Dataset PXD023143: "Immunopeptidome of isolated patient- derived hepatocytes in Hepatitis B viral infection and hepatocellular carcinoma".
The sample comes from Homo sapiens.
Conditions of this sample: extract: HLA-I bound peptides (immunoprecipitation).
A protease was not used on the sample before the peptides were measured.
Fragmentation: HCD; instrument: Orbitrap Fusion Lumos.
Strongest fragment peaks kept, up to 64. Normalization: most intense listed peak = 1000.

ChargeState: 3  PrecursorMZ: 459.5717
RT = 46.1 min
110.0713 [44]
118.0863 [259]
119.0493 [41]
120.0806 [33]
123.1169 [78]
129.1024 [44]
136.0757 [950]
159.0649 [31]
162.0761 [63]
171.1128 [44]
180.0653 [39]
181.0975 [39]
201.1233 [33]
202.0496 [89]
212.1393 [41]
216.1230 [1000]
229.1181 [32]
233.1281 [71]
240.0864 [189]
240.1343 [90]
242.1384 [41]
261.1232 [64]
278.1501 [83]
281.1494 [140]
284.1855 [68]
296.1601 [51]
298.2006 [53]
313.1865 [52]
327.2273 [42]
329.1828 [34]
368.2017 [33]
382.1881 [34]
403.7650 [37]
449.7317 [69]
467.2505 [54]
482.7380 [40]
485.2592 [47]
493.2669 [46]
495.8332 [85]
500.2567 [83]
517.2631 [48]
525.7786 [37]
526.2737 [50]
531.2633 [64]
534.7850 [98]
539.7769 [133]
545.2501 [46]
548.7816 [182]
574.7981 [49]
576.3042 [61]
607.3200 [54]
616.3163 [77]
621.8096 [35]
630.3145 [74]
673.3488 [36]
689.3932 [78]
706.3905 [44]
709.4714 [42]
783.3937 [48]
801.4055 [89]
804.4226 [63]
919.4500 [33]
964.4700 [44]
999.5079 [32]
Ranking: {"YPFHKQPPTYV": 0.99}
Mods: none
Chemical formula: C68H93N15O16
Precursor error: +0.6 ppm
Cleavages seen: 9 of 10
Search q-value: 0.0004
Organism: Homo sapiens
Neutral mass: 1375.693 Da
Order not fixed by the main ion series: P8-T9
Fragment matches:
110.07  imm H
118.09  y1+
120.08  imm F
136.08  imm Y
233.13  a2+
261.12  b2+
278.15  internal PPT-H2O
281.15  y2+
296.16  internal PPT
382.19  internal PFH
449.73  b7++
485.26  y8++
539.78  b9-H2O++
545.25  b4+
548.78  b9++
576.30  y5+
607.32  y10++
630.31  b10++
673.35  b5+
783.39  b6-H2O+
801.41  b6+